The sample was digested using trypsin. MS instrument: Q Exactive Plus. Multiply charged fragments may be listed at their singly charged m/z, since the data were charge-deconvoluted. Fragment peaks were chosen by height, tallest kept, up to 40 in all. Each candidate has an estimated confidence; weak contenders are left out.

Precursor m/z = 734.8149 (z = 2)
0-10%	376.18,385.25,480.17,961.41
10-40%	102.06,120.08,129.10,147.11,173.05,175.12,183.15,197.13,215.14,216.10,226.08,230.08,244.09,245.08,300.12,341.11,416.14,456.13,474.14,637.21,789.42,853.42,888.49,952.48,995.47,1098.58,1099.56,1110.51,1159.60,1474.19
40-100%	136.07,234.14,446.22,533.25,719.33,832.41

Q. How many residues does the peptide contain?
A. Peptide length = 13 residues.

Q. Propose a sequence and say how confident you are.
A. {"GGDEDYIWSPDSK": "99%"}

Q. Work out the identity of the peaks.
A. 102.06 -> E immonium, 129.10 -> y1-H2O+, 136.07 -> Y immonium, 147.11 -> y1+, 173.05 -> internal GD, 230.08 -> b3+, 234.14 -> y2+, 245.08 -> internal DE, 300.12 -> internal SPD, 341.11 -> b4-H2O+, 446.22 -> y4+, 456.13 -> b5-H2O+, 474.14 -> b5+, 533.25 -> y5+, 637.21 -> b6+, 719.33 -> y6+, 832.41 -> y7+, 995.47 -> y8+, 1110.51 -> y9+

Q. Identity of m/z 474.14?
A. The identity of the m/z 474.14 peak is b5+: the first 5 residues (GGDED), charge 1+.

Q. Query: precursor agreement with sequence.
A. theoretical_mz=734.8150; error=-0.1 ppm.